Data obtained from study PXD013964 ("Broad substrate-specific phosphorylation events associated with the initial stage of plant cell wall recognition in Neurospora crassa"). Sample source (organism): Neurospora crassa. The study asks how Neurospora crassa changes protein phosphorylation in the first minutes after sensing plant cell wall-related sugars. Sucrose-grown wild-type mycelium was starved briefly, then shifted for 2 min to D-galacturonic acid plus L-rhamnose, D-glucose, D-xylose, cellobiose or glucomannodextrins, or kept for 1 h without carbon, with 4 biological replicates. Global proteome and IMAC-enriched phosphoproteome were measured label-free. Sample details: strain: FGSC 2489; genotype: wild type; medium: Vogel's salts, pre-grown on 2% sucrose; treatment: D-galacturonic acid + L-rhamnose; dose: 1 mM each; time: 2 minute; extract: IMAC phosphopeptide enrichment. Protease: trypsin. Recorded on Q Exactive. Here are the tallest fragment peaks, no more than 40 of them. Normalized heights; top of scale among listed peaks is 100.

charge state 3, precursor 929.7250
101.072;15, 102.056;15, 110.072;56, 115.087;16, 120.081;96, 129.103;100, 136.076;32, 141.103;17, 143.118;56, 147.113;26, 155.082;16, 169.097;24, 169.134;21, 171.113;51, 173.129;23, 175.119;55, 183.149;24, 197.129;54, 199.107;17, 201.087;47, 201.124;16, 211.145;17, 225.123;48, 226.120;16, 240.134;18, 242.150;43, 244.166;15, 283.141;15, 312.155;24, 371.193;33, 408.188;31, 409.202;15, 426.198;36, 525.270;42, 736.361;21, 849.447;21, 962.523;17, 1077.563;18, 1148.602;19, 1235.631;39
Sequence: GLAEIFS(+79.97)DEDEEHDDRGYGRPSGR (long shot); GLAEIFSDEDEEHDDRGYGRPS(+79.97)GR (long shot); GLAEIFSDEDEEHDDRGY(+79.97)GRPSGR (long shot)
Ion assignments for the first candidate: {"102.056": "E immonium", "110.072": "H immonium", "120.081": "F immonium", "136.076": "Y immonium", "143.118": "a2", "171.113": "b2", "175.119": "y1", "242.150": "b3", "371.193": "b4"}